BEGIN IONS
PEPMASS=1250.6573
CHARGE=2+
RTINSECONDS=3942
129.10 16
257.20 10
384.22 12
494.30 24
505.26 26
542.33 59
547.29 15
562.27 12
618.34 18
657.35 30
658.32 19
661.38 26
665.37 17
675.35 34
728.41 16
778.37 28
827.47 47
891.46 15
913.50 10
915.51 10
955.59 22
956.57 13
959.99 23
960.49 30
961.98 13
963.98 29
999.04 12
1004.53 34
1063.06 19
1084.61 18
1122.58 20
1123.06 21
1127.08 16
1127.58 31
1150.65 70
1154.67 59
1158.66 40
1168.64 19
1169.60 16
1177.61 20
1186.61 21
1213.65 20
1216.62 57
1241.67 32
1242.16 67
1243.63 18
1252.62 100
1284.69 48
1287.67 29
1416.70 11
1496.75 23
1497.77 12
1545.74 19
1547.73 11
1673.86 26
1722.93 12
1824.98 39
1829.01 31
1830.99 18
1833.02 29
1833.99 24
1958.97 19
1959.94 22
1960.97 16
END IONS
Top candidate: KKGLDWVKEEAPDILC[Carbamidomethyl]LQETK
Chance of being right: 0.99
Calculated mass: 2499.3043 Da
Precursor mass error: -1.7 ppm
Backbone bonds with an ion: 16 of 20
Taxon: Homo sapiens
Peak identities: 505.26 y4, 618.34 y5, 778.37 y6, 891.46 y7, 1004.53 y8, 1216.62 y10, 1287.67 y11, 1416.70 y12, 1545.74 y13, 1673.86 y14, 1958.97 y16, 1122.58 y19 2+, 1186.61 y20 2+, 257.20 b2, 542.33 b5, 728.41 b6, 827.47 b7, 955.59 b8, 1084.61 b9, 1213.65 b10, 1284.69 b11, 1496.75 b13, 1722.93 b15, 1127.08 b19 2+, 1177.61 b20 2+, 129.10 y1-H2O, 1241.67 parent-H2O 2+, 1242.16 parent-NH3 2+, 1127.58 b19 2+ M+1

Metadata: The sample was taken from Homo sapiens. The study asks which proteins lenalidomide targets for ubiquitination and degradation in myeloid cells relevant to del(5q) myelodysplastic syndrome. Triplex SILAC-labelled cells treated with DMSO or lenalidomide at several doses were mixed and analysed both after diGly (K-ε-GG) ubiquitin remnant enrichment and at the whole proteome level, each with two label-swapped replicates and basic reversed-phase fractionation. Experimental condition: extract: whole proteome; method: triplex SILAC (light/medium/heavy), basic reversed-phase fractionation, Q Exactive; silac mix: light lenalidomide 1 uM, medium lenalidomide 10 uM, heavy DMSO; fraction: 09. Protein digestion was performed with trypsin. Fragmentation method: HCD.